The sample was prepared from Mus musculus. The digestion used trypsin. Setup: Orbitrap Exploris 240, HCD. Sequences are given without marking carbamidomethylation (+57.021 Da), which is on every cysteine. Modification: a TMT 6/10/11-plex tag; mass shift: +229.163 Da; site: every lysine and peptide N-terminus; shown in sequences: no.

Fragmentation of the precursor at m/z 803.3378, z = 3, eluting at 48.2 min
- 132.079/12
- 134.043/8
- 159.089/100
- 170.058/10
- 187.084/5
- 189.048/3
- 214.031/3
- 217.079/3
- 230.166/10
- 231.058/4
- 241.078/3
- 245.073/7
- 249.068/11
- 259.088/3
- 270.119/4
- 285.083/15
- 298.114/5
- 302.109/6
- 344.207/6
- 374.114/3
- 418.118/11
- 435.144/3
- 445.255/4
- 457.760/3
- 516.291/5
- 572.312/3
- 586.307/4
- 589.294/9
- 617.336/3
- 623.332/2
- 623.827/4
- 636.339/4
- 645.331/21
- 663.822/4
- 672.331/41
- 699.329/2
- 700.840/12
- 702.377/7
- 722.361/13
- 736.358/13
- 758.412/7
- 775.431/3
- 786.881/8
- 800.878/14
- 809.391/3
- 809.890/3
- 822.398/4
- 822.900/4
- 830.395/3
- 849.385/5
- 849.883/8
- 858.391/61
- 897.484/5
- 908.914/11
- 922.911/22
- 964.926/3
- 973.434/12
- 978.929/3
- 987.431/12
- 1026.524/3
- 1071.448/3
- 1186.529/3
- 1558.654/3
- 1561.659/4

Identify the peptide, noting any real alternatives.
NTAEIREQGDGAEDEEWDD [0.99]

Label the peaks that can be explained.
134.043 = y(1); 249.068 = y(2); 435.144 = y(3); 344.207 = b(1); 445.255 = b(2); 516.291 = b(3); 645.331 = b(4); 758.412 = b(5); 457.760 = b(6)²⁺; 586.307 = b(8)²⁺; 672.331 = b(10)²⁺; 700.840 = b(11)²⁺; 736.358 = b(12)²⁺; 800.878 = b(13)²⁺; 858.391 = b(14)²⁺; 922.911 = b(15)²⁺; 987.431 = b(16)²⁺; 231.058 = y(2)-H2O; 897.484 = b(6)-NH3; 1026.524 = b(7)-NH3; 663.822 = b(10)-NH3²⁺; 849.385 = b(14)-H2O²⁺; 849.883 = b(14)-NH3²⁺; 617.336 = a(4); 217.079 = internal-ED-CO; 241.078 = internal-EE-H2O; 245.073 = internal-ED; 259.088 = internal-EE; 302.109 = internal-WD; 374.114 = internal-EDE; 159.089 = imm W; 230.166 = cleaved tag